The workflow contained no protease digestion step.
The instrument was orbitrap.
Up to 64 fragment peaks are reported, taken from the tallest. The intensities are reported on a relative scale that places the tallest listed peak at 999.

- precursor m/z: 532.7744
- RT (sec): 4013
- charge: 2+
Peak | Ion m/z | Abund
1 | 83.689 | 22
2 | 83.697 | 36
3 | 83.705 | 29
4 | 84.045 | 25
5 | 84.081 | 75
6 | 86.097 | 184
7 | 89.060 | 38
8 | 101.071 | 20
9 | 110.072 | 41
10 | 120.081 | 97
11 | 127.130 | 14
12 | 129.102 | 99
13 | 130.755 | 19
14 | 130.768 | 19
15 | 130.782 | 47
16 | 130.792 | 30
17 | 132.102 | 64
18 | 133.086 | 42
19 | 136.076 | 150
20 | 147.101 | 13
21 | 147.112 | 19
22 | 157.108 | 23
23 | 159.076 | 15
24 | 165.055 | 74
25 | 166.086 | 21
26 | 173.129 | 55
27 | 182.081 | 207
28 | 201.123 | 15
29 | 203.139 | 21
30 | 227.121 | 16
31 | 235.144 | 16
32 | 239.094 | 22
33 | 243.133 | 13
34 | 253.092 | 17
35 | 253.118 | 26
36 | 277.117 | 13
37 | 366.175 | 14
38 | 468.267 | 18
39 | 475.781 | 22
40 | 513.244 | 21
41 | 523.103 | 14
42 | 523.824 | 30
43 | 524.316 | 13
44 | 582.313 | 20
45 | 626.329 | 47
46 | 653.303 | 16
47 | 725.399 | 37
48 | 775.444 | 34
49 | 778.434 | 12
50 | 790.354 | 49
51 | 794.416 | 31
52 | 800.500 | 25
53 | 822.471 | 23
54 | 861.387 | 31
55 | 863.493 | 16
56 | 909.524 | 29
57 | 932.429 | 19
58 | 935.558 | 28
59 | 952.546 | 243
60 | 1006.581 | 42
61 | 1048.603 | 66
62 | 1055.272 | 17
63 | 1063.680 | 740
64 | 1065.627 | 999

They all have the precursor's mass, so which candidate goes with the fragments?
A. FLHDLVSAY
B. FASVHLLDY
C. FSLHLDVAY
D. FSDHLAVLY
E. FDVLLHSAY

Option A.

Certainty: 0.99
Fragment ions: 86.097 [imm. L/I]; 110.072 [imm. H]; 120.081 [imm. F]; 136.076 [imm. Y]; 182.081 [y1]; 253.118 [y2]; 513.244 [b4]; 626.329 [b5]; 725.399 [b6]; 794.416 [b7-H2O]